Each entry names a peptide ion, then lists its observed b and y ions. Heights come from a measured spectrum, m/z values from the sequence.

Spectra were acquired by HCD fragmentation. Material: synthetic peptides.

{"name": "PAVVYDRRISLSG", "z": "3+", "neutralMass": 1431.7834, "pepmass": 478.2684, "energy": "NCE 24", "mz": [668.373, 632.854, 394.741, 583.320, 169.097, 268.166, 533.786, 645.324, 163.071, 635.867, 679.383, 367.234, 479.267], "intensity": [100, 89, 21, 20, 17, 5, 5, 4, 3, 3, 3, 1, 1], "label": ["y12²⁺", "y11²⁺", "y7²⁺", "y10²⁺", "b2", "b3", "y9²⁺", "b6", "y2", "b11²⁺", "b12²⁺", "b4", "b8²⁺"]}

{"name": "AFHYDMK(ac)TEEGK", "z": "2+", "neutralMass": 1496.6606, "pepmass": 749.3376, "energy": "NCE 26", "mz": [640.285, 1142.503, 356.172, 979.440, 204.134, 713.819, 864.413, 563.267, 1294.541, 333.177, 519.235, 634.262, 935.408, 1279.562, 733.373, 462.219, 1165.498, 765.302, 1036.456, 147.113, 1351.562, 219.113], "intensity": [100, 37, 30, 21, 11, 11, 8, 7, 7, 6, 6, 6, 6, 6, 5, 4, 4, 3, 3, 2, 2, 1], "label": ["y10²⁺", "y9", "b3", "y8", "y2", "y11²⁺", "y7", "y5", "b10", "y3", "b4", "b5", "b7", "y10", "y6", "y4", "b9", "b6", "b8", "y1", "b11", "b2"]}

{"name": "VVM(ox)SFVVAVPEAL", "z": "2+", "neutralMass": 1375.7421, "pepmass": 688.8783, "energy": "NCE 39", "mz": [429.234, 132.102, 580.280, 679.348, 203.139, 346.180, 199.144, 778.417, 332.182, 433.212, 849.454, 528.303], "intensity": [100, 49, 45, 37, 34, 34, 20, 15, 11, 9, 9, 6], "label": ["y4", "y1", "b5", "b6", "y2", "b3", "b2", "b7", "y3", "b4", "b8", "y5"]}

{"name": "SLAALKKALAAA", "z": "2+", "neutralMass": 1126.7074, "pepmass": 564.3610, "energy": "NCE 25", "mz": [201.123, 464.303, 927.599, 672.440, 343.198, 519.837, 272.160, 856.561, 785.524, 484.319, 967.630, 428.784, 161.092, 456.282, 544.345, 896.593, 232.129], "intensity": [100, 89, 52, 51, 50, 47, 45, 34, 33, 27, 26, 23, 22, 21, 19, 18, 11], "label": ["b2", "y10²⁺", "y10", "y7", "b4", "b11²⁺", "b3", "y9", "y8", "b10²⁺", "b10", "y9²⁺", "y2", "b5", "y6", "b9", "y3"]}